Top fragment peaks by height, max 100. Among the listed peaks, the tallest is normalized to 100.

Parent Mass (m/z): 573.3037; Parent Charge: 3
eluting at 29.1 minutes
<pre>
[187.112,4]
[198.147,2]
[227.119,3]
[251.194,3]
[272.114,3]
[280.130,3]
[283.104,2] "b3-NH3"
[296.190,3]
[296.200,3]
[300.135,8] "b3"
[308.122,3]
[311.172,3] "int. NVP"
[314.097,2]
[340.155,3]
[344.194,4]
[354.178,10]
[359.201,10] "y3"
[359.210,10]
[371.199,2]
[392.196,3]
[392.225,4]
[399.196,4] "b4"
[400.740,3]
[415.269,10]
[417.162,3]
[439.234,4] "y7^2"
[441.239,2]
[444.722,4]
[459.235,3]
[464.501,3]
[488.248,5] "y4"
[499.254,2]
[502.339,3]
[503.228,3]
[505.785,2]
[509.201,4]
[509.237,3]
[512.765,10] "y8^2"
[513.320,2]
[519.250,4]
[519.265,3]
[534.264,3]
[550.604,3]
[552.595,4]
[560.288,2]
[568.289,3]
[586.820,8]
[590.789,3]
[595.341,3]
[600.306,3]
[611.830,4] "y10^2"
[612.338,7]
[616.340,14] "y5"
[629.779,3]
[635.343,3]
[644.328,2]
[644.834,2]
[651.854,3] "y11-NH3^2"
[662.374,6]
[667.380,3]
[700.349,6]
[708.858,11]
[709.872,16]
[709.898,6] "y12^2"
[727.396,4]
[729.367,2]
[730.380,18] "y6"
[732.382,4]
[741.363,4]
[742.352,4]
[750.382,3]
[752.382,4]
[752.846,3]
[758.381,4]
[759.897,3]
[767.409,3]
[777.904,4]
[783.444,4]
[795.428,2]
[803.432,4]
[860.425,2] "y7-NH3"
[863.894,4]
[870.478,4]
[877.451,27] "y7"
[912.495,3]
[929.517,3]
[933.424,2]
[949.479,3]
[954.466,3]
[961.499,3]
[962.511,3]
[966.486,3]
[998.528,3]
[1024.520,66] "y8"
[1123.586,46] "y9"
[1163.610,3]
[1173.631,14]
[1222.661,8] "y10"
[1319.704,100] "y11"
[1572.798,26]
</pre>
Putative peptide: GQNVPVVFFNKEPSR (0.99)
Elemental formula: C78H120N22O22
Calculated monoisotopic mass: 1716.8948 Da
Precursor error: -3.2 ppm
Share of listed intensity explained: 51%
Cleavages seen: 10 of 14
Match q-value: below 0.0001
Observed mass: 1716.889 Da
Order not fixed by the main ion series: G1-N3, P13-R15

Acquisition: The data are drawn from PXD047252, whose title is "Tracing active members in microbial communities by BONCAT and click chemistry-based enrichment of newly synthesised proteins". Species in the dataset: Saccharomyces cerevisiae and Escherichia coli str. K-12 substr. W3110. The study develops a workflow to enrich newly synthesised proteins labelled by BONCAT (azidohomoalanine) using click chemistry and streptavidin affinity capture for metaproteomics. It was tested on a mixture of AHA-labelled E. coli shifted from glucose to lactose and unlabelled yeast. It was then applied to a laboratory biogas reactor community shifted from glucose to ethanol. The sample: extract: newly synthesised protein eluate (amino acid-blocked streptavidin beads). Digestion was done with trypsin. The measurements were made on Bruker Daltonics timsTOF series.